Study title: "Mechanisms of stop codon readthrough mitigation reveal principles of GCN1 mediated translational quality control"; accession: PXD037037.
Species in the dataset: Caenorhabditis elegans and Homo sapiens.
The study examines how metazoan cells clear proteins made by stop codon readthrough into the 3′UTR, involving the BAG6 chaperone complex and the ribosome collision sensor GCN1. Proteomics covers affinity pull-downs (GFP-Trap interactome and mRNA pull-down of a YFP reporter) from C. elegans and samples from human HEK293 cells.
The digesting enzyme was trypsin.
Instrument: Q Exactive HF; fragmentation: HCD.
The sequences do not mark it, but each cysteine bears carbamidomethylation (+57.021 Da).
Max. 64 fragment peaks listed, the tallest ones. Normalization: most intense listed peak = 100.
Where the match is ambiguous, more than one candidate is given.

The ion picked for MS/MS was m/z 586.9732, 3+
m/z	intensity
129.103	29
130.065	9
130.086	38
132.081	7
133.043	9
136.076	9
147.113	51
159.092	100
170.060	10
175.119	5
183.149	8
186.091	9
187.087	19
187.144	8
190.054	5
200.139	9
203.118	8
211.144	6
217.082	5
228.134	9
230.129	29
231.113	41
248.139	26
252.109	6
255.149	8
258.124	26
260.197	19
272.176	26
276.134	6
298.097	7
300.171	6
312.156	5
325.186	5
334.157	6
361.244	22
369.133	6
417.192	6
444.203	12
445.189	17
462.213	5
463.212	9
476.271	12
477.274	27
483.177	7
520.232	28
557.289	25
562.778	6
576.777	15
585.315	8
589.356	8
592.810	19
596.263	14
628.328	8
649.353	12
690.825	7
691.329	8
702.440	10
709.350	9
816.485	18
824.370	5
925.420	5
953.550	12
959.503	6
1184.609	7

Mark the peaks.
imm(W) = 159.092, y1 = 147.113, y1-NH3 = 130.086, y4-NH3(2+) = 230.129, y1-H2O = 129.103, b8-H2O(2+) = 520.232, y8(2+) = 477.274, b2-H2O = 258.124, internal WI-CO = 272.176, a2 = 248.139, y9(2+) = 557.289, y3 = 361.244, y10(2+) = 592.810, y2 = 260.197, y7 = 816.485, b3-NH3 = 445.189, b9-H2O(2+) = 576.777, y4 = 476.271, y11(2+) = 649.353, y8 = 953.550, b3-H2O = 444.203, y6 = 702.440, internal NL-CO = 200.139, imm(C(cam)) = 133.043, internal NL = 228.134, b7-H2O(2+) = 463.212, y5 = 589.356, b5-H2O = 628.328, b11-H2O(2+)+i = 691.329, y10 = 1184.609, internal CH = 298.097, b11-H2O(2+) = 690.825, internal ACHN = 483.177, internal ACH = 369.133, b2 = 276.134, internal HN = 252.109, internal FW = 334.157, internal WI = 300.171, b7-H2O = 925.420, b3 = 462.213, internal DT = 217.082

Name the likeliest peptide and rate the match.
QFWIACHNLIDTLK (99%)

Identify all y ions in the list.
y1, y2, y3, y4, y5, y6, y7, y8, y9, y10 and y11.

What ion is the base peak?
The ion at m/z 159.092 is imm(W), corresponding to the immonium ion of tryptophan.

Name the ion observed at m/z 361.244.
Identity of m/z 361.244: y3 - the last 3 residues (TLK), charge 1+.